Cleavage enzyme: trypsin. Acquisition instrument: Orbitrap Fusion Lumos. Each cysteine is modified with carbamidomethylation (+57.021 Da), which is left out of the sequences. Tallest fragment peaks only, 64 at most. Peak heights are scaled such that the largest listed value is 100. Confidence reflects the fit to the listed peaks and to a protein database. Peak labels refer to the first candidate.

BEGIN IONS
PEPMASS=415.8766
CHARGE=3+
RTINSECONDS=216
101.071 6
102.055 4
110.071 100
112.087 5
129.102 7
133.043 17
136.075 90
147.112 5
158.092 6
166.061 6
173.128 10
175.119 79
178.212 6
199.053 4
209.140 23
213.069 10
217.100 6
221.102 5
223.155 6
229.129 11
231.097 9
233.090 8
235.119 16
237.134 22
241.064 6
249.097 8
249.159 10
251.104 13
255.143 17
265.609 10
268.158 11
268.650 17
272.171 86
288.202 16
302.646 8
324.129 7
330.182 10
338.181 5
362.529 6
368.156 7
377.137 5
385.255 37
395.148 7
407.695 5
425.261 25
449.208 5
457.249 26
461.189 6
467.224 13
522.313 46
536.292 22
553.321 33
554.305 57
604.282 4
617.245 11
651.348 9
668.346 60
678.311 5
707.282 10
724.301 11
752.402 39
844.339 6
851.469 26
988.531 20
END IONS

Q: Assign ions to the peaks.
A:
102.055	E immonium
110.071	H immonium
112.087	R-NH3 immonium
133.043	a1
158.092	y1-NH3
175.119	y1
209.140	int(HV-CO)
231.097	int(TE)
235.119	int(PH)
237.134	int(HV)
255.143	y2-NH3
272.171	y2
330.182	y8 3+
338.181	int(HVT)
362.529	y9 3+
368.156	int(TEH)
377.137	b3-H2O
385.255	y3
395.148	b3
467.224	int(HVTE)
522.313	y4
651.348	y5
724.301	b6
752.402	y6
851.469	y7
988.531	y8

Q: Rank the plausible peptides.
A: CPHVTEHIPR (prob. 0.99)